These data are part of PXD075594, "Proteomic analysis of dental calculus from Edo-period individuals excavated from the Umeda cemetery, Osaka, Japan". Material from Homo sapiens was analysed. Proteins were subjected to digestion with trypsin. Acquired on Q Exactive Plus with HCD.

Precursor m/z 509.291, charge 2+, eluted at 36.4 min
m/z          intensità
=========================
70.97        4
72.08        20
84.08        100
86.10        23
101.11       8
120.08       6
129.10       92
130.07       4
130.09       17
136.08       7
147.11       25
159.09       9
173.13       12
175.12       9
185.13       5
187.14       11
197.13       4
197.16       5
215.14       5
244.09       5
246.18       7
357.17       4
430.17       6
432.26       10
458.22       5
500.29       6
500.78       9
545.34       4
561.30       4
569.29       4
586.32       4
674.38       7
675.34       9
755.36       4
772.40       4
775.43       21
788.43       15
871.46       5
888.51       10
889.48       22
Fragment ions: y1 147.11; y2 246.18; y3 432.26; y4 561.30; y5 675.34; y6 788.43; y7 889.48; b5 586.32; b6 772.40; b7 871.46; y1-H2O 129.10; y1-NH3 130.09; b5-NH3 569.29; b6-NH3 755.36; a1 101.11; prec-NH3^2+ 500.78; INQ[+0.9840] internal 357.17; NQ[+0.9840]W internal 430.17; TINQ[+0.9840] internal 458.22; imm V 72.08; imm K-NH3 84.08; imm L/I 86.10; imm W 159.09
Peptide matches:
#1 KTINQ[+0.9840]WVK 95%
Mods: deamidation on Q5
Chemical formula: C47H76N12O13
Calculated mass: 1016.5655 Da
Intensity explained: 77%
Bonds covered: 7 of 7
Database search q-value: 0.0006
Source protein: Leukocyte elastase inhibitor (SERPINB1, P30740)
Species: Homo sapiens
Neutral mass: 1016.567 Da
Order not shown by the fragments: none